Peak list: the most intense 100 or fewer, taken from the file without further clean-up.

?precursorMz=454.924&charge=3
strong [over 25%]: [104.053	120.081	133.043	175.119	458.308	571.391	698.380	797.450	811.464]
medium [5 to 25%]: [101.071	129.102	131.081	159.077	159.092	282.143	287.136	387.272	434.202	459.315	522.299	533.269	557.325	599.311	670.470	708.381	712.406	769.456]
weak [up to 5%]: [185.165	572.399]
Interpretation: SAQFVC(+57.02)VLALVR
Estimated confidence: very strong, 99%
Molecular formula: C61H103N17O16S; Theoretical neutral mass: 1361.7489 Da; Explained intensity: 50%; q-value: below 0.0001; Protein match: dITP/XTP pyrophosphatase (PP_5100, Q88CT0); Species: Pseudomonas putida
Peak labels: 458.308 is y4, 571.391 is y5, 120.081 is imm. F, 175.119 is y1, 133.043 is imm. C(cam), 387.272 is y3, 533.269 is b5, 434.202 is b4, 287.136 is b3, 159.077 is b2, 101.071 is imm. Q, 459.315 is y4 isotope, 670.470 is y6, 131.081 is a2, 572.399 is y5 isotope

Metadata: Sample: Pseudomonas putida KT2440. Sample conditions: strain: PaW85 (KT2440 isogenic); material: whole cells; genotype: rluA deletion; medium: M9 glucose + casamino acids; time: mid-log phase. The digest was prepared with trypsin. The instrument was LTQ Orbitrap XL.